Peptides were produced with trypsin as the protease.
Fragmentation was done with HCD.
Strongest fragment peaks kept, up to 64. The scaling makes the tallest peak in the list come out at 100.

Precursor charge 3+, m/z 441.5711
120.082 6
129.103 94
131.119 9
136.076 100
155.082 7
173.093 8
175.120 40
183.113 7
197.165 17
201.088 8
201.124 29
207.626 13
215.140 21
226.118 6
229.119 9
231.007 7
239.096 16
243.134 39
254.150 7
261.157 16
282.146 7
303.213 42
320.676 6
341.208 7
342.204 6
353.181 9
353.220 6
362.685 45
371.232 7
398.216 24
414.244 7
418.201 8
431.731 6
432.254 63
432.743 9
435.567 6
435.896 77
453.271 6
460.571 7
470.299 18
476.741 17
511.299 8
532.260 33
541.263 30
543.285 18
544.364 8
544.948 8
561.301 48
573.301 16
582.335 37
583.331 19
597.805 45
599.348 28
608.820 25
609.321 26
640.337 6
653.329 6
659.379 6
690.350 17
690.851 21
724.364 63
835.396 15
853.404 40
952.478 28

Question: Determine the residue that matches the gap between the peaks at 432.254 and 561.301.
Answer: Spacing 129.047 -> glutamate (E), residue mass 129.043.

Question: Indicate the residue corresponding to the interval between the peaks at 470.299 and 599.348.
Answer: The gap comes to 129.049. The residue that fits is glutamate (E), residue mass 129.043.

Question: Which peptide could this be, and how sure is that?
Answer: KLEVEYEQ[Deamidated]KR, very strong, 99%

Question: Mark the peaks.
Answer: immonium Y 136.08, p-NH3^3+ 435.90, y(3) 432.25, y(5) 724.36, y(4) 561.30, y(5)^2+ 362.69, y(9)^2+ 597.81, y(2) 303.21, y(6) 853.40, y(1) 175.12, internal-LE 243.13, y(8)-H2O^2+ 532.26, y(8)^2+ 541.26, internal-EV-CO 201.12, b(5) 599.35, y(7) 952.48, internal-LE-CO 215.14, b(4) 470.30, y(4)-H2O 543.29, y(7)^2+ 476.74, y(6)-H2O 835.40, internal-EV 229.12, y(6)-H2O^2+ 418.20, y(3)-H2O 414.24, b(3) 371.23, b(4)-NH3 453.27, internal-LEV 342.20, b(3)-H2O 353.22, p-H2O^3+ 435.57

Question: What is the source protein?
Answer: WW domain-binding protein 11 (WBP11, Q9Y2W2), residues 109 to 118.